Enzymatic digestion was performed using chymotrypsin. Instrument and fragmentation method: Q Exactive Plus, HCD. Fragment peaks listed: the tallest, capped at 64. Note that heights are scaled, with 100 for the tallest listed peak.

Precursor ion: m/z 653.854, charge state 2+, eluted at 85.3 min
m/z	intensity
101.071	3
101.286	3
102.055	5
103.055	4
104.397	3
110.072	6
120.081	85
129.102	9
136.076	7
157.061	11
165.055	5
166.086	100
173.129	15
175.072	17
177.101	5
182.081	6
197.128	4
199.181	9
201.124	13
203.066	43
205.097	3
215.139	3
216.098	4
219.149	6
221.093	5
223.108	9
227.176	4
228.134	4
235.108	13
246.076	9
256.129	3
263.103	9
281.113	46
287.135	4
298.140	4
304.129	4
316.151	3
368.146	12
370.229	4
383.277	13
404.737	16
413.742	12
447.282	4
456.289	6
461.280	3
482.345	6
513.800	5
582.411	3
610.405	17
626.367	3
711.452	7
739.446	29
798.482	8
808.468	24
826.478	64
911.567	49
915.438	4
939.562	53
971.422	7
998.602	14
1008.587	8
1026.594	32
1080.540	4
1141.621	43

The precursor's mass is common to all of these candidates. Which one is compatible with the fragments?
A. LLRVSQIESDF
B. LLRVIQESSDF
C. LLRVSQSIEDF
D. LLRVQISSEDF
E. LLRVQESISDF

Candidate E.

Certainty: secure, 99%
Assigned peaks: y1 166.09 | y2 281.11 | y3 368.15 | y9 1080.54 | b2 227.18 | b3 383.28 | b4 482.35 | b5 610.41 | b6 739.45 | b6^2+ 370.23 | b7 826.48 | b7^2+ 413.74 | b8 939.56 | b9 1026.59 | b9^2+ 513.80 | b10 1141.62 | y2-18 263.10 | b7-18 808.47 | b7-18^2+ 404.74 | b8-18^2+ 461.28 | b9-18 1008.59 | a2 199.18 | a5 582.41 | a6 711.45 | a7 798.48 | a8 911.57 | a9 998.60 | internal SI-28 173.13 | internal SD-28 175.07 | internal SI 201.12 | internal SD 203.07 | internal VQ 228.13 | internal ISD-18 298.14 | internal ISD 316.15 | Imm-Q 101.07 | Imm-E 102.06 | Imm-F 120.08